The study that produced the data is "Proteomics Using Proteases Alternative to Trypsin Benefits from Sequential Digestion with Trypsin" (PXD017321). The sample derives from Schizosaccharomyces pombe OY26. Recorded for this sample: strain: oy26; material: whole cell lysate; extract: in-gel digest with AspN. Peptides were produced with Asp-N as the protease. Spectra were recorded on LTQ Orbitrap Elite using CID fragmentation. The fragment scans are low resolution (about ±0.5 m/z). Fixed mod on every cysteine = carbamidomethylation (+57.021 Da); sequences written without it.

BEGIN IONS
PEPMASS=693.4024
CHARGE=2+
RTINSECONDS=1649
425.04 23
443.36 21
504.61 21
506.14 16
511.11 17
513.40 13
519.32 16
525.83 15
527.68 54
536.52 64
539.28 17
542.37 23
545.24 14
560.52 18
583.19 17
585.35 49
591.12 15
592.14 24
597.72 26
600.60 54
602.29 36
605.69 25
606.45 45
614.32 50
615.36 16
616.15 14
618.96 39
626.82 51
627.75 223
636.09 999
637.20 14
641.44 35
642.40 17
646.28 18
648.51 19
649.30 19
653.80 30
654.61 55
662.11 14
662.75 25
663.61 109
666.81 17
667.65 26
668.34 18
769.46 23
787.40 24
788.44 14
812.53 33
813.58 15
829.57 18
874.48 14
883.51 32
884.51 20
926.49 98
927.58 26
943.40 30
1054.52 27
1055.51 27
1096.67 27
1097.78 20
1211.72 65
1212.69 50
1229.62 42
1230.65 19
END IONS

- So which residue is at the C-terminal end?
  It is arginine (R).

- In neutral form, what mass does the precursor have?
  Evaluating 2 × (m/z − 1.00728) gives 1384.790 Da.

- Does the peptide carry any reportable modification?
  No.

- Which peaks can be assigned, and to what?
  602.29	y(5)
943.40	y(8) +NQV
636.09	y(11)++ +AKK
1211.72	b(11)
585.35	y(5)-NH3
812.53	y(7)-NH3
926.49	y(8)-NH3
1054.52	y(9)-NH3
813.58	y(7)-NH3 isotope
927.58	y(8)-NH3 isotope
1212.69	b(11) isotope

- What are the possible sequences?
  1. DAKKNQVTAVRR (very strong)

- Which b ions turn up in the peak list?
  b11.

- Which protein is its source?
  Putative proline--tRNA ligase C19C7.06 (prs1, O60155), residues 569 to 580.